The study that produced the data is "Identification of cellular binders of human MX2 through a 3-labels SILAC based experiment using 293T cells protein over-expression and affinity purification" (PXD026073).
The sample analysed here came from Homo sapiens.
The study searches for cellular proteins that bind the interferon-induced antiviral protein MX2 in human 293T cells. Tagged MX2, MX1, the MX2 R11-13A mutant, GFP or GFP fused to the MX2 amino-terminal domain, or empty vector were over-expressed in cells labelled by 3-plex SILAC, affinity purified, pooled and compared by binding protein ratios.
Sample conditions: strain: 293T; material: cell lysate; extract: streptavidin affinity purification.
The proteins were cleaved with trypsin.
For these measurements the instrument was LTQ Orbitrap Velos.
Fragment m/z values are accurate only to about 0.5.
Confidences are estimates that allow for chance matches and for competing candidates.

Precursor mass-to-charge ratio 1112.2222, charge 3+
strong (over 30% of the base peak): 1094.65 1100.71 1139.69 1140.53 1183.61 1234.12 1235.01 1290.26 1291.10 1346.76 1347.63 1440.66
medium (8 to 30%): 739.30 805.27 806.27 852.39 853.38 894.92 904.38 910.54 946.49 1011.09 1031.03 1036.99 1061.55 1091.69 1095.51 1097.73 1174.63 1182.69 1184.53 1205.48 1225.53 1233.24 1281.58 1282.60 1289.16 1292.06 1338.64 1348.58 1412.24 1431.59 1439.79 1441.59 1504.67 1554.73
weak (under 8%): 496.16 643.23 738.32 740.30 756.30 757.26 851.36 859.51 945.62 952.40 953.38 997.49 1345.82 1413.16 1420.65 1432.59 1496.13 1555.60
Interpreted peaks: [(496.16, "y_4"), (643.23, "b_5"), (738.32, "b_6-H2O"), (739.30, "b_6-NH3"), (740.30, "b_6-NH3 isotope"), (756.30, "b_6"), (805.27, "y_7"), (806.27, "y_7 isotope"), (852.39, "b_7-NH3"), (853.38, "y_14²⁺"), (904.38, "y_8"), (945.62, "y_16²⁺"), (952.40, "b_8-H2O"), (953.38, "b_8-NH3"), (1139.69, "y_20²⁺"), (1205.48, "y_11"), (1290.26, "y_23²⁺"), (1346.76, "y_24²⁺"), (1420.65, "b_25²⁺"), (1439.79, "y_25²⁺"), (1554.73, "y_27²⁺")]
Plausible peptides:
1. INTQWLLTSGTTEANAWK[+114.0317]STLVGHDTFTK, less likely, 30%
Observed mass: 3333.645 Da